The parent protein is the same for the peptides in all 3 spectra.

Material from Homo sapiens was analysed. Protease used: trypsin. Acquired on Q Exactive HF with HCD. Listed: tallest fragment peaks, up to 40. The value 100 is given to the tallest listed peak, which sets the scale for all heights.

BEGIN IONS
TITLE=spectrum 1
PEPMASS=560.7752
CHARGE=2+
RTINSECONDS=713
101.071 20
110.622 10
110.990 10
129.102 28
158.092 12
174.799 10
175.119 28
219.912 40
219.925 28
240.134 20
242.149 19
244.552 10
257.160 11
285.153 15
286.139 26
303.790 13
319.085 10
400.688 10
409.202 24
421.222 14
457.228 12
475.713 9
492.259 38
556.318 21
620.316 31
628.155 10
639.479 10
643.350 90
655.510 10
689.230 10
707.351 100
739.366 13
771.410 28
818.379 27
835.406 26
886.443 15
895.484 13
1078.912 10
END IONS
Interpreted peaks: 175.119 = y1; 421.222 = y3; 492.259 = y4; 620.316 = y5; 707.351 = y6; 835.406 = y7; 286.139 = b3; 158.092 = y1-NH3; 257.160 = y2-NH3; 556.318 = y5-CH4SO; 643.350 = y6-CH4SO; 771.410 = y7-CH4SO; 818.379 = y7-NH3; 409.202 = y7-H2O²⁺; 242.149 = internal LQ; 101.071 = Imm-Q
Proposed sequence: GDLQSQAM[Oxidation]VR
Conf.: near certain, 99%

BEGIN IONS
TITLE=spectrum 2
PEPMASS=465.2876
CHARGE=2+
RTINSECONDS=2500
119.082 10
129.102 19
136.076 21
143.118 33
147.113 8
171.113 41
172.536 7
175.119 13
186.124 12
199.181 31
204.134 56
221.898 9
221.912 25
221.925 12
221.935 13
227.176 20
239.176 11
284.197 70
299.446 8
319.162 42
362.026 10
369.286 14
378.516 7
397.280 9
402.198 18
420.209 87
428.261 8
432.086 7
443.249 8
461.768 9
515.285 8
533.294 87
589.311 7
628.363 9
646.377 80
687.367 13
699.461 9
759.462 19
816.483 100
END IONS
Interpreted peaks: 147.113 = y1; 204.134 = y2; 319.162 = y3; 420.209 = y4; 533.294 = y5; 646.377 = y6; 759.462 = y7; 816.483 = y8; 171.113 = b2; 284.197 = b3; 397.280 = b4; 129.102 = y1-H2O; 186.124 = y2-H2O; 402.198 = y4-H2O; 515.285 = y5-H2O; 628.363 = y6-H2O; 143.118 = a2; 369.286 = a4; 199.181 = internal IL-CO; 227.176 = internal IL; 443.249 = internal LITD
Proposed sequence: IGILITDGK
Conf.: very likely, 95%

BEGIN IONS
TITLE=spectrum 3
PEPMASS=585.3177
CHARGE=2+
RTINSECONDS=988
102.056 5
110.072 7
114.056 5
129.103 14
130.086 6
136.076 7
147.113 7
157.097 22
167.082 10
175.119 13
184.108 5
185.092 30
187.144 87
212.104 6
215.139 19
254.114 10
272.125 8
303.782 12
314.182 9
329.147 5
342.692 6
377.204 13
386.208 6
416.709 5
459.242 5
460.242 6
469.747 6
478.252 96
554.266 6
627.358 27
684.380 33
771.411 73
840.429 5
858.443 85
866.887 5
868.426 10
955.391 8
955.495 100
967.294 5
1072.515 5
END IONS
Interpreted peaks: 175.119 = y1; 627.358 = y5; 314.182 = y5²⁺; 684.380 = y6; 342.692 = y6²⁺; 771.411 = y7; 386.208 = y7²⁺; 858.443 = y8; 955.495 = y9; 478.252 = y9²⁺; 215.139 = b2; 377.204 = y7-H2O²⁺; 840.429 = y8-H2O; 187.144 = a2; 157.097 = internal PS-CO; 167.082 = internal PS-H2O; 185.092 = internal PS; 254.114 = internal PSS-H2O; 272.125 = internal PSS; 329.147 = internal PSSG
Proposed sequence: TLPSSGPQNLR
Conf.: near certain, 99%

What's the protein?
Collagen alpha-1(XIV) chain (COL14A1, Q05707).